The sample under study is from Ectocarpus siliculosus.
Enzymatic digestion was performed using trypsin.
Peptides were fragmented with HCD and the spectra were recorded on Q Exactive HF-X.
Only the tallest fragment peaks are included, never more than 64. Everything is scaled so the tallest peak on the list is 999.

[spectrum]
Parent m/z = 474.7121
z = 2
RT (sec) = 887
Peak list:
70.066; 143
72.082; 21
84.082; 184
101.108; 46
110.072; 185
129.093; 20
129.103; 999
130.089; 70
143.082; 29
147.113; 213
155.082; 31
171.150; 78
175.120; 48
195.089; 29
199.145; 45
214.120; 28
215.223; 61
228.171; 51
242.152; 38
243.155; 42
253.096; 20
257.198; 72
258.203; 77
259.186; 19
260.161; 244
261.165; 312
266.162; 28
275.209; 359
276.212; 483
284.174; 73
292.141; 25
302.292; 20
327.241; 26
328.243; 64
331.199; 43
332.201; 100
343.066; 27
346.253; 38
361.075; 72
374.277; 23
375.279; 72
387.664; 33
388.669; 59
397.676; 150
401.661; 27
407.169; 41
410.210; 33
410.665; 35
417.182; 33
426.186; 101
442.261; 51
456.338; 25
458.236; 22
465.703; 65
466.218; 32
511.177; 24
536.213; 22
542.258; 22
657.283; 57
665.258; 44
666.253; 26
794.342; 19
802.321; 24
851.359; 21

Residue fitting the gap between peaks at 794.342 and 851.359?
Spacing 57.017 -> glycine (G), residue mass 57.021.

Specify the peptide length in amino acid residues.
Number of residues: 8.

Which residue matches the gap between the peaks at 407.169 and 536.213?
With a residue mass of 129.043, glutamate (E) matches the gap of 129.044.

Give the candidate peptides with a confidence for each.
PGHDEEHK (confidence 99%)

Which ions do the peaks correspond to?
129.103,y1-H2O
147.113,y1
110.072,imm H
84.082,imm K-NH3
397.676,y6^2
70.066,imm P
426.186,y7^2
284.174,y2
130.089,y1-NH3
465.703,parent-H2O^2
388.669,y6-H2O^2
657.283,y5
101.108,imm K
665.258,b6
407.169,b4
417.182,y7-H2O^2
155.082,b2
266.162,y2-H2O
401.661,b7^2
292.141,b3
511.177,internal-HDEE
802.321,b7
536.213,b5
542.258,y4
851.359,y7
794.342,y6

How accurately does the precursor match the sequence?
The expected m/z is 474.7121, making the error -0.1 ppm.

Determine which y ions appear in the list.
y1, y2, y4, y5, y6 and y7.